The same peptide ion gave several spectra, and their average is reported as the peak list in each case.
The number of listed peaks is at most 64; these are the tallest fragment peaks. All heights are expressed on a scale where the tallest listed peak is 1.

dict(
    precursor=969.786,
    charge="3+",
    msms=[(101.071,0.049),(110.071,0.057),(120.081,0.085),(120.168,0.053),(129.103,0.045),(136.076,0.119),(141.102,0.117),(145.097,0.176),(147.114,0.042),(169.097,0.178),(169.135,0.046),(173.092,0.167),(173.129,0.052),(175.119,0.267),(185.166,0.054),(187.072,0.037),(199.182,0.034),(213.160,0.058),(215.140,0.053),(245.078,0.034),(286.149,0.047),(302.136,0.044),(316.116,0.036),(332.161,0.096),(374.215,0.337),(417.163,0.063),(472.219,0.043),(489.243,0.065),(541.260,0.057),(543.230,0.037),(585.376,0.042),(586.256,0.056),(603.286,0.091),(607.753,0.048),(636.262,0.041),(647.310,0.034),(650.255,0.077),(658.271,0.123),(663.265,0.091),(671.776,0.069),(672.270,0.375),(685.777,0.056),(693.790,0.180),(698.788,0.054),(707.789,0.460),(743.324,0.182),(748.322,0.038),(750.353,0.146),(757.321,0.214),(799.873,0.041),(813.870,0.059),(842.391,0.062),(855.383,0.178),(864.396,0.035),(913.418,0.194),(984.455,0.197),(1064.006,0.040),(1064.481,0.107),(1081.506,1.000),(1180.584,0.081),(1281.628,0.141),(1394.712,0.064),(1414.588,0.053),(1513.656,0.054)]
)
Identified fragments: 101.071 is imm(Q); 120.081 is imm(F); 136.076 is imm(Y); 141.102 is PA-28 internal; 145.097 is a2; 169.097 is PA internal; 173.092 is b2; 175.119 is y1; 185.166 is VI-28 internal; 187.072 is DA internal; 213.160 is VI internal; 215.140 is IT internal; 245.078 is ED internal; 286.149 is y2-17; 302.136 is b3; 316.116 is AED internal; 332.161 is PAY internal; 374.215 is y3; 417.163 is b4; 472.219 is y4-17; 489.243 is y4; 541.260 is y9(2+); 586.256 is y5-17; 603.286 is y5; 913.418 is y7; 984.455 is y8; 1064.481 is y9-17; 1081.506 is y9; 1180.584 is y10; 1281.628 is y11; 1394.712 is y12; 1414.588 is b13; 1513.656 is b14
Peptide call: TAEDYLGEPVTEAVITVPAYFNDAQR with a potassium ion in place of a proton (+37.956 Da); the site is not settled [0.99]

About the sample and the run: Derived from Escherichia coli. The fragments were produced by HCD.